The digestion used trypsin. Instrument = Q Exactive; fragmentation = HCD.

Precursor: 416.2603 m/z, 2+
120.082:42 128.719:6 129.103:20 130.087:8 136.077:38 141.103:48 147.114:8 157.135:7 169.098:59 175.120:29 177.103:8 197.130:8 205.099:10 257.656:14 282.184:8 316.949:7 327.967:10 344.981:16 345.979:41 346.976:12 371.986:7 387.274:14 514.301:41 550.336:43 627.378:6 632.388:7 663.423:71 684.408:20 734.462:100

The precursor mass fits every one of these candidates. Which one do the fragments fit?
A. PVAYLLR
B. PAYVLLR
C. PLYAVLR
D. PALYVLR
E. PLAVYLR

D. Matched b and y ions: 3 for A, 4 for B, 3 for C, 7 for D and 4 for E.

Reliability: 99%
Peak labels: Imm-Y at 136.077, a2 at 141.103, b2 at 169.098, y1 at 175.120, b3 at 282.184, y3 at 387.274, y4 at 550.336, y5 at 663.423, y6 at 734.462